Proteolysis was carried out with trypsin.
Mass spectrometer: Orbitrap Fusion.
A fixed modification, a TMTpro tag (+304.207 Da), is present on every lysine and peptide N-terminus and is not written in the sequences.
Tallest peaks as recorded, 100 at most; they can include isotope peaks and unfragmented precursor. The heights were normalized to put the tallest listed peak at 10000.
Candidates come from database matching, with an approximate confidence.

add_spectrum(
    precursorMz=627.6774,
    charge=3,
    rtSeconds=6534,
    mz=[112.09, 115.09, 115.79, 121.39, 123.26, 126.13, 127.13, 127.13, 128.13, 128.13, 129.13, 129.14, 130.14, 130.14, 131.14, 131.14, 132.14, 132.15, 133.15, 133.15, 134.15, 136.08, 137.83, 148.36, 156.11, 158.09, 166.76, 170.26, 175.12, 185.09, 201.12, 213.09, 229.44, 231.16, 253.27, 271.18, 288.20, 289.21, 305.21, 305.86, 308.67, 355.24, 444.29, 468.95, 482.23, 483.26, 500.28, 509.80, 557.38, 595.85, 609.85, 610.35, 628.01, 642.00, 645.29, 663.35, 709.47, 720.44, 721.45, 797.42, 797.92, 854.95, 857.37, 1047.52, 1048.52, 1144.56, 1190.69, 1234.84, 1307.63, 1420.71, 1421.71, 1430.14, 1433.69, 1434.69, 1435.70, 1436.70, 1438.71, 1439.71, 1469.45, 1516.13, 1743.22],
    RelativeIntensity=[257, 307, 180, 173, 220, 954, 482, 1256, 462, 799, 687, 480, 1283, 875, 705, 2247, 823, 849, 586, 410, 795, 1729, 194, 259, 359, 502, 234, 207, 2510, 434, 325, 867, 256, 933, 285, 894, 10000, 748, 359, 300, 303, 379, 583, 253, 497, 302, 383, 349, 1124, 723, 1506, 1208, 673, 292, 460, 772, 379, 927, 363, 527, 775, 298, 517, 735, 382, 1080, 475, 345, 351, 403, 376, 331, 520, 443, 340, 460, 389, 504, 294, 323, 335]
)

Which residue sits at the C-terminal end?
Arginine, symbol R.

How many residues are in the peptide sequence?
Residue count: 13.

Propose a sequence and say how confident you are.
{"RLYPPSAEYPDLR": 0.99}

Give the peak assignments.
R-NH3 immonium = 112.09, reporter ion = 126.13, reporter ion = 127.13, reporter ion = 127.13, reporter ion = 128.13, reporter ion = 128.13, reporter ion = 129.13, reporter ion = 129.14, reporter ion = 130.14, reporter ion = 130.14, reporter ion = 131.14, reporter ion = 131.14, reporter ion = 132.14, reporter ion = 132.15, reporter ion = 133.15, reporter ion = 133.15, reporter ion = 134.15, Y immonium = 136.08, y1-NH3 = 158.09, y1 = 175.12, PS internal = 185.09, PD internal = 213.09, b1++ = 231.16, y2-NH3 = 271.18, y2 = 288.20, y2 iso1 = 289.21, intact tag = 305.21, PPSAE internal = 482.23, y4-NH3 = 483.26, y4 = 500.28, b6++ = 509.80, b2-NH3 = 557.38, b8++ = 609.85, b8++ iso1 = 610.35, PPSAEY internal = 645.29, y5 = 663.35, a3 = 709.47, b3-NH3 = 720.44, b3-NH3 iso1 = 721.45, b11++ = 797.42, b11++ iso1 = 797.92, y9 = 1047.52, y9 iso1 = 1048.52, y10 = 1144.56, y11 = 1307.63, y12 = 1420.71, y12 iso1 = 1421.71